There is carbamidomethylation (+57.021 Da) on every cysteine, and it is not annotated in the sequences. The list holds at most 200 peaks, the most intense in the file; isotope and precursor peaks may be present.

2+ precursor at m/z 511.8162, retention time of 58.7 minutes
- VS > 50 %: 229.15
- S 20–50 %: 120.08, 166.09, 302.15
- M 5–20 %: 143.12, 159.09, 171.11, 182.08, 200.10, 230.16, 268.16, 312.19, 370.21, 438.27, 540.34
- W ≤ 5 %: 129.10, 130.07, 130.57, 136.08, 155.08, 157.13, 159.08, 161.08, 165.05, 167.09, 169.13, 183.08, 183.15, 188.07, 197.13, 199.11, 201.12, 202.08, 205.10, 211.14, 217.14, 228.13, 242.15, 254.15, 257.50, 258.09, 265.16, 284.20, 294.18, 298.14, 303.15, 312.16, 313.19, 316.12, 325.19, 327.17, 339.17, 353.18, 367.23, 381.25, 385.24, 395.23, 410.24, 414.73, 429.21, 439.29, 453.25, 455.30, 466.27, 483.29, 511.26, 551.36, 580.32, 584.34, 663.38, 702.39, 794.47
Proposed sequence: AQLGITPLPL
How sure: near certain
Not ruled out: none found
PTMs: none | Molecular formula: C48H83N11O13 | Intensity explained: 51% | Backbone bonds with an ion: 6 of 9 | From protein: Microtubule-associated protein 1S (MAP1S, Q66K74) | Observed mass: 1021.618 Da | Stretches of unproven order: A1-Q2, P7-L8, P9-L10
What each peak is: 143.12 LG-CO internal | 171.11 LG internal | 183.08 b2-NH3+ | 199.11 TP internal | 200.10 b2+ | 211.14 y2-H2O+ | 229.15 y2+ | 230.16 y2+ isotope | 242.15 QL internal | 284.20 LGI internal | 294.18 ITP-H2O internal | 312.19 ITP internal | 313.19 b3+ | 353.18 b4-NH3+ | 370.21 b4+ | 385.24 LGIT internal | 439.29 y4+ | 455.30 a5+ | 466.27 b5-NH3+ | 483.29 b5+ | 540.34 y5+ | 584.34 b6+ | 663.38 b7-H2O+ | 794.47 b8+

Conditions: This sample is of Homo sapiens origin. Anti-HA immunoprecipitation from HEK 293T cells; S-trap digestion with chymotrypsin, reduction and alkylation, Oasis HLB cleanup; nanoAcquity nanoLC on Q Exactive Plus, DDA Top10; Proteome Discoverer search for arginine methylation. Recorded for this sample: strain: HEK 293T; extract: chymotrypsin digest. The enzyme used for digestion was chymotrypsin. Precursors were fragmented using HCD.